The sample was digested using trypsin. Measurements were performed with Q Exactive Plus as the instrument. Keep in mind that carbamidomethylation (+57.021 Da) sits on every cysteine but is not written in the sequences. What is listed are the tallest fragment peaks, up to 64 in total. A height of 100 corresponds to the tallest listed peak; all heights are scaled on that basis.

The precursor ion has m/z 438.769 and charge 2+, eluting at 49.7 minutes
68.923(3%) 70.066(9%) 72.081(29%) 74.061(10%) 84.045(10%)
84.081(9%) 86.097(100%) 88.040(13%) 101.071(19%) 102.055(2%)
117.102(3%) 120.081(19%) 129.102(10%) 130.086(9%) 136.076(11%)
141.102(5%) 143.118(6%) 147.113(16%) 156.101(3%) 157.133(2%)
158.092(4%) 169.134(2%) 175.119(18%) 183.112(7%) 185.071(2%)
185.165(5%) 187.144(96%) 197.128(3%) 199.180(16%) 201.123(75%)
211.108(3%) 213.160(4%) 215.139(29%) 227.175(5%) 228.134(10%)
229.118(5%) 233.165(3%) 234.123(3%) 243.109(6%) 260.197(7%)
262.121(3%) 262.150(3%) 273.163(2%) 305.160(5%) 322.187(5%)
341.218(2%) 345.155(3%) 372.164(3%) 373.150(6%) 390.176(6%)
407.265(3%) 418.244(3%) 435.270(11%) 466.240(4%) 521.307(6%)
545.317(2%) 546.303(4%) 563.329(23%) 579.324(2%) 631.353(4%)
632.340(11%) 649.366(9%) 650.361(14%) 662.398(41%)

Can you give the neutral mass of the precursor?
875.523 Da [(m/z − 1.00728) × 2].

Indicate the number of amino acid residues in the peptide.
Peptide length = 7 residues.

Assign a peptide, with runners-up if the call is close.
TLVQLFR
Match confidence: 0.99
Other possibilities: none in contention

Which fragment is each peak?
imm(V) (72.08), a(1) (74.06), imm(Q-NH3) (84.05), imm(L/I) (86.10), imm(Q) (101.07), imm(F) (120.08), y(1)-NH3 (158.09), y(1) (175.12), internal-LV-CO (185.17), a(2) (187.14), b(2)-H2O (197.13), internal-LV (213.16), b(2) (215.14), internal-VQ (228.13), y(2)-NH3 (305.16), y(2) (322.19), internal-LVQ (341.22), y(3)-NH3 (418.24), y(3) (435.27), y(4)-H2O (545.32), y(4)-NH3 (546.30), y(4) (563.33), y(5) (662.40)

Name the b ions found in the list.
b2.

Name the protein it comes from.
Pseudouridine-5'-phosphate glycosidase (PTTT1_LOCUS5349, A0A8J9RZ83), residues 40 to 46.

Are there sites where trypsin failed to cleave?
No missed cleavages.

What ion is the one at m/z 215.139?
m/z 215.139 = b(2); the first 2 residues (TL), charge 1+.